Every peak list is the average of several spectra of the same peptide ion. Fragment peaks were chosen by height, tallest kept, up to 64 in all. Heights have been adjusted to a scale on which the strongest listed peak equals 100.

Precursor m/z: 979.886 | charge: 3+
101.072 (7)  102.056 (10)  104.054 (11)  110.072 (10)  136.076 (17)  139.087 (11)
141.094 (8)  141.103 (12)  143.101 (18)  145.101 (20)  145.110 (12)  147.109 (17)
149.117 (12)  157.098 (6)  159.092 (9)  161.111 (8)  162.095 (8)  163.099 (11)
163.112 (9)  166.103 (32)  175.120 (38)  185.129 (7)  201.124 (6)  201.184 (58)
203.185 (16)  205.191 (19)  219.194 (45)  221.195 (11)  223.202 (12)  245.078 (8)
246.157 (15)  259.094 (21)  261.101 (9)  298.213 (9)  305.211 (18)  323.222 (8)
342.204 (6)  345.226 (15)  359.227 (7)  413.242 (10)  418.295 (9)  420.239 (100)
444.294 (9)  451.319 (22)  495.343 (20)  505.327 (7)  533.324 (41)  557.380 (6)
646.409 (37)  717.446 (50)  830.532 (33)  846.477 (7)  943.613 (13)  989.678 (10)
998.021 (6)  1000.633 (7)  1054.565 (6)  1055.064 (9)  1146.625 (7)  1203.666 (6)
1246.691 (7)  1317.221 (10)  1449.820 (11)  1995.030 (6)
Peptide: [iTRAQ8plex]-DIIAILGMDELSEEDK[iTRAQ8plex]LVVAR
Chance of being right: 0.99
Runners-up: none
Elemental formula: C115[13C]14H221N31[15N]2O41S
Calculated monoisotopic mass: 2936.6354 Da
Bonds covered: 15 of 20
From protein: ATP synthase subunit beta (atpD, P0ABB4)
Location: 373-393
Residues whose order the peaks leave open: M8-D9, E10-L11, S12-D15
Marked peaks: 102.056 -> immonium E | 104.054 -> immonium M | 175.120 -> y1 | 185.129 -> int(IA) | 201.124 -> int(LS) | 245.078 -> int(DE) | 246.157 -> y2 | 259.094 -> int(EE) | 298.213 -> int(IIA) | 305.211 -> intact tag | 345.226 -> y3 | 420.239 -> b1 | 444.294 -> y4 | 495.343 -> y6^2+ | 505.327 -> a2 | 533.324 -> b2 | 557.380 -> y5 | 646.409 -> b3 | 717.446 -> b4 | 830.532 -> b5 | 846.477 -> y12^2+ | 943.613 -> b6 | 989.678 -> y6 | 998.021 -> y15^2+ | 1000.633 -> b7 | 1054.565 -> y16^2+ | 1055.064 -> y16^2+ isotope | 1146.625 -> y18^2+ | 1246.691 -> b9 | 1449.820 -> y10 | 1995.030 -> y15

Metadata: Biological source: Escherichia coli. Fragmentation | HCD.